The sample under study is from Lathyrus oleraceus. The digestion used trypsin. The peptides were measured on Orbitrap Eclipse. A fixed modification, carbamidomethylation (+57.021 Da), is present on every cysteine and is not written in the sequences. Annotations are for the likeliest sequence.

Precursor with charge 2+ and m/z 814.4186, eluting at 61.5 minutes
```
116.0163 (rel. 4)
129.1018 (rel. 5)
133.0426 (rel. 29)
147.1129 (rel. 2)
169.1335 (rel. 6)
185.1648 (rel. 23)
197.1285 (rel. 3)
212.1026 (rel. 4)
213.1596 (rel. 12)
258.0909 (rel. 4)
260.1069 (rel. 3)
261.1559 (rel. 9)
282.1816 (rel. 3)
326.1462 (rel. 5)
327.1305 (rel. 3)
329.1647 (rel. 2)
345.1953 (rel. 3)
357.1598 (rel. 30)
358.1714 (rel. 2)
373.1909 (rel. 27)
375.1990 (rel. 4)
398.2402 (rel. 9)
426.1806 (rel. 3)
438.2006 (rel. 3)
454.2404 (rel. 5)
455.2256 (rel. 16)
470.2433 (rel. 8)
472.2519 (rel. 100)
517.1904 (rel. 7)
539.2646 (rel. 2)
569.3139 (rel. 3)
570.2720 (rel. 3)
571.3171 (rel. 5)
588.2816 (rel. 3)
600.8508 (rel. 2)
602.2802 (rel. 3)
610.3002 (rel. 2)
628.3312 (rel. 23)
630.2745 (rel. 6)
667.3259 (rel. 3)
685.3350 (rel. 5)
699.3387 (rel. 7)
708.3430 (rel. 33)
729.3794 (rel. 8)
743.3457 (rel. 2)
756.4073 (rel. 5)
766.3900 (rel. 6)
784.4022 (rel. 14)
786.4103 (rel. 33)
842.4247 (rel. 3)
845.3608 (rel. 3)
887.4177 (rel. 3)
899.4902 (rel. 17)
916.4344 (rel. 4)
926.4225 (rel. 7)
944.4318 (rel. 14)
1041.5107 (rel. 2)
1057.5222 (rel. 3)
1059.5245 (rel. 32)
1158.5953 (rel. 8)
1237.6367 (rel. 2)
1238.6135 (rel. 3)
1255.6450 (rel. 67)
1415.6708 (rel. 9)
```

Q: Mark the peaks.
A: 147.1129 y1 +K | 261.1559 y2 +N | 375.1990 y3 +N | 472.2519 y4 +P | 571.3171 y5 +V | 786.4103 y8 +GTG | 899.4902 y9 +L | 1059.5245 y10 +C | 1158.5953 y11 +V | 1255.6450 y12 +P | 1415.6708 y13 +C | 708.3430 y13 2+ | 213.1596 b2 +LV | 373.1909 b3 +C | 470.2433 b4 +P | 569.3139 b5 +V | 842.4247 b7 +CL | 1057.5222 b10 +GTG | 129.1018 y1-H2O | 358.1714 y3-NH3 | 454.2404 y4-H2O | 455.2256 y4-NH3 | 1041.5107 y10-H2O | 1237.6367 y12-H2O | 1238.6135 y12-NH3 | 699.3387 y13-H2O 2+ | 185.1648 a2 | 345.1953 a3 | 169.1335 internal PV-CO | 197.1285 internal PV | 212.1026 internal PN | 258.0909 internal CP | 260.1069 internal VC | 326.1462 internal PNN | 357.1598 internal VCP | 517.1904 internal CPVC | 133.0426 imm. C(cam)

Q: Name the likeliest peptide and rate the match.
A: LVCPVCLGTGVPNNK
Certainty: 0.99

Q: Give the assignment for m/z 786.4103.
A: m/z 786.4103: y8, the last 8 residues (GTGVPNNK), charge 1+.

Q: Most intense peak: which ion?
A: The ion y4 accounts for m/z 472.2519: the last 4 residues (PNNK), charge 1+.

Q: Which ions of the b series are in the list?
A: b2, b3, b4, b5, b7 and b10.

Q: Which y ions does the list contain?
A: y1, y2, y3, y4, y5, y8, y9, y10, y11, y12 and y13.